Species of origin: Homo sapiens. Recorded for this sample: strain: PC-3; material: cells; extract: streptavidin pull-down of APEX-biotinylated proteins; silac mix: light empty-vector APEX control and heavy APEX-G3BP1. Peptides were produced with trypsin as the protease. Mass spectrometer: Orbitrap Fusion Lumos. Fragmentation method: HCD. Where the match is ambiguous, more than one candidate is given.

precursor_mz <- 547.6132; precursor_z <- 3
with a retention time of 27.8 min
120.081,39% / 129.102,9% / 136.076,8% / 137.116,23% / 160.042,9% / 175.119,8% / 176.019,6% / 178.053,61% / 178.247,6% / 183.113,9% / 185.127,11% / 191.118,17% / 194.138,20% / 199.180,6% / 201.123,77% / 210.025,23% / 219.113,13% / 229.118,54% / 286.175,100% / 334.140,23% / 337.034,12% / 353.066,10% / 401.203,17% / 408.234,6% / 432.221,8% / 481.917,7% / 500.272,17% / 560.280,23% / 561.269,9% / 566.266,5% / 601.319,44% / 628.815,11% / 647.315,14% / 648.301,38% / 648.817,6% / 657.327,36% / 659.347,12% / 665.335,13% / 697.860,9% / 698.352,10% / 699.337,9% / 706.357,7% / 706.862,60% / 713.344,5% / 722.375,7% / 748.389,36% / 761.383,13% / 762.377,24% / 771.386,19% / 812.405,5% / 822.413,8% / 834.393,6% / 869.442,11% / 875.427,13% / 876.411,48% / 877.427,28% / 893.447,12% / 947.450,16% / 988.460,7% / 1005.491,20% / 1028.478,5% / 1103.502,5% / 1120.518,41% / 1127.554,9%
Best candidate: VEVGK(+8.01)DQEFTVDTR(+10.01)
P(correct): 99%
Modified residues: a heavy SILAC label on K5 and a heavy SILAC label on R14 | Elemental formula: C57[13C]12H111N13[15N]6O26 | Calculated monoisotopic mass: 1639.8172 Da | Error: +0.3 ppm | Share of listed intensity explained: 56% | Cleavages seen: 13 of 13 | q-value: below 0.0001 | Protein: Filamin-B (FLNB, O75369) | Position in protein: 956-969 | Neutral mass: 1639.818 Da | Order not fixed by the main ion series: none
Fragment annotation:
120.081,39% (imm F) / 129.102,9% (?) / 136.076,8% (?) / 137.116,23% (?) / 160.042,9% (?) / 175.119,8% (?) / 176.019,6% (?) / 178.053,61% (?) / 178.247,6% (?) / 183.113,9% (?) / 185.127,11% (y(1)) / 191.118,17% (?) / 194.138,20% (int(GK(+8.01))) / 199.180,6% (?) / 201.123,77% (a(2)) / 210.025,23% (?) / 219.113,13% (?) / 229.118,54% (b(2)) / 286.175,100% (y(2)) / 334.140,23% (?) / 337.034,12% (?) / 353.066,10% (?) / 401.203,17% (y(3)) / 408.234,6% (int(VGK(+8.01)D)) / 432.221,8% (?) / 481.917,7% (?) / 500.272,17% (y(4)) / 560.280,23% (?) / 561.269,9% (?) / 566.266,5% (?) / 601.319,44% (y(5)) / 628.815,11% (y(10)^2+) / 647.315,14% (?) / 648.301,38% (?) / 648.817,6% (y(11)-NH3^2+) / 657.327,36% (y(11)^2+) / 659.347,12% (?) / 665.335,13% (?) / 697.860,9% (y(12)-H2O^2+) / 698.352,10% (y(12)-NH3^2+) / 699.337,9% (?) / 706.357,7% (?) / 706.862,60% (y(12)^2+) / 713.344,5% (?) / 722.375,7% (?) / 748.389,36% (y(6)) / 761.383,13% (?) / 762.377,24% (y(13)-H2O^2+) / 771.386,19% (y(13)^2+) / 812.405,5% (?) / 822.413,8% (?) / 834.393,6% (?) / 869.442,11% (?) / 875.427,13% (?) / 876.411,48% (?) / 877.427,28% (y(7)) / 893.447,12% (b(8)) / 947.450,16% (?) / 988.460,7% (y(8)-NH3) / 1005.491,20% (y(8)) / 1028.478,5% (?) / 1103.502,5% (?) / 1120.518,41% (y(9)) / 1127.554,9% (?)